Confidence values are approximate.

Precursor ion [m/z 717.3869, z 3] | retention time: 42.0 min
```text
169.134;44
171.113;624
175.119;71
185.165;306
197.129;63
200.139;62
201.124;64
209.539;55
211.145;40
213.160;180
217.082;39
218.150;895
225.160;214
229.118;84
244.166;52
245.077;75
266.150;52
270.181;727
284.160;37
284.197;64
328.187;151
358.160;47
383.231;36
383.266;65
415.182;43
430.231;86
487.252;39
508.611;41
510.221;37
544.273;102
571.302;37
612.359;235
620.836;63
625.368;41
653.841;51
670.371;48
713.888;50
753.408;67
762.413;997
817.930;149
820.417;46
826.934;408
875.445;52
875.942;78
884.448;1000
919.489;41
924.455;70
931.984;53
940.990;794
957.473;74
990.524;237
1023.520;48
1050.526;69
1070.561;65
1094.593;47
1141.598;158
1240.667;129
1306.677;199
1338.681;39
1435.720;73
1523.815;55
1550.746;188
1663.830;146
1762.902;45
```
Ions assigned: 218.150: y2 +AK; 430.231: y4 +PN[+0.9840]; 487.252: y5 +G; 544.273: y6 +G; 957.473: y9 +RQE; 1070.561: y10 +I; 1141.598: y11 +A; 571.302: y11(2+); 1240.667: y12 +V; 620.836: y12(2+); 670.371: y13(2+) +V; 713.888: y14(2+) +S; 1523.815: y15 +P; 762.413: y15(2+); 826.934: y16(2+) +E; 884.448: y17(2+) +D; 940.990: y18(2+) +L; 990.524: y19(2+) +V; 171.113: b2 +GI; 270.181: b3 +V; 383.266: b4 +L; 200.139: y2-18; 201.124: y2-17; 753.408: y15-18(2+); 817.930: y16-18(2+); 875.445: y17-18(2+); 875.942: y17-17(2+); 931.984: y18-18(2+); 185.165: int IV-28; 213.160: int IV; 217.082: int DE-28; 229.118: int LD; 245.077: int DE; 266.150: int PSV-18; 284.160: int PSV; 284.197: int VAI; 328.187: int VLD; 358.160: int LDE; 383.231: int PSVV
Candidate peptides:
  GIVLDEPSVVAIRQEGGPN[+0.9840]AK (prob. 0.99)
PTMs: deamidation on N19 | Molecular formula: C93H156N26O32 | Precursor mass error: +0.5 ppm | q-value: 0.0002 | Protein: Cell shape-determining protein MreB (mreB, Q0KFF6) | Location: 30-50 | Species: Cupriavidus necator | Precursor neutral mass: 2149.139 Da | Residues the ladder does not order: G1-I2, R13-E15, P18-N19, A20-K21

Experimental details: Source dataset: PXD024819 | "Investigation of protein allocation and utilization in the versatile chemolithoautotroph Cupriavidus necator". The biological source of the sample is Cupriavidus necator H16. Sample conditions: strain: H16 (DSM 428); genome: GCA_000009285.2; material: whole cells; setting: chemostat steady state; medium: minimal medium, ammonium limitation (fructose carbon source); dilution rate: 0.25 per hour. Proteolysis was carried out with trypsin. MS2 spectra: HCD, acquired on Q Exactive HF.